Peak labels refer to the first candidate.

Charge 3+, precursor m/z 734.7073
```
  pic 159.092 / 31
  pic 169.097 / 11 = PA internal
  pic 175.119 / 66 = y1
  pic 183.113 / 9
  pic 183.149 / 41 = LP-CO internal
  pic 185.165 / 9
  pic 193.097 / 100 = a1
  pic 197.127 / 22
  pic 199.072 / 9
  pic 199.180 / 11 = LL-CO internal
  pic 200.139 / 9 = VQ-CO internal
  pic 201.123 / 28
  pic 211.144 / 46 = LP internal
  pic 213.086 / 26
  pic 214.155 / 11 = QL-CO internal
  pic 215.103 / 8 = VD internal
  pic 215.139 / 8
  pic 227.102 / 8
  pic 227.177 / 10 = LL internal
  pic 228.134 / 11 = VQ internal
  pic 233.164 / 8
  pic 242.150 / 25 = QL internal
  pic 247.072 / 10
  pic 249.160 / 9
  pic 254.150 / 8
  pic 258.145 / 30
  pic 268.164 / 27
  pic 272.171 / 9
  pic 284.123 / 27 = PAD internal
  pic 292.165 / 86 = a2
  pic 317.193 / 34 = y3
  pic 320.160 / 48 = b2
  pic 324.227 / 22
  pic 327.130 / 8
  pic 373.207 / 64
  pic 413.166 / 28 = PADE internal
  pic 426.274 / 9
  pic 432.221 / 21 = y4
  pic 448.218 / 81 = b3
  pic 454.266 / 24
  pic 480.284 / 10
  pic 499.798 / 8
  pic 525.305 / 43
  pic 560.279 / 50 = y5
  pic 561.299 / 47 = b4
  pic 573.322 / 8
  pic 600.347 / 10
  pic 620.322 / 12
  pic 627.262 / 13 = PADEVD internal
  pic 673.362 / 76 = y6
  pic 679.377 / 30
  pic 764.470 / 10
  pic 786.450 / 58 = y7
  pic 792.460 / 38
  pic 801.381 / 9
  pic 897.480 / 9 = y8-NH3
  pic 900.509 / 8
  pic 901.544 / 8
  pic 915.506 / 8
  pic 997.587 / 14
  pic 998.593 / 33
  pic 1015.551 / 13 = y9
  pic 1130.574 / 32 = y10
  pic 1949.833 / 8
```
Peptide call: (+57.02)-YVQLPADEVDTQLLQDAAR, 75%

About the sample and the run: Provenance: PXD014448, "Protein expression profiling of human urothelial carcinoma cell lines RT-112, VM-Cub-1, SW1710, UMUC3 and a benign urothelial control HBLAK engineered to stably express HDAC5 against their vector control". The origin of the sample is Homo sapiens. The sample: strain: RT-112; material: cultured cells; genotype: HDAC5 overexpression (lentiviral); health: urothelial carcinoma; medium: DMEM GlutaMAX with 10% fetal calf serum. Digestion of the proteins employed trypsin. The mass spectrometer used was Q Exactive, with HCD as the fragmentation method.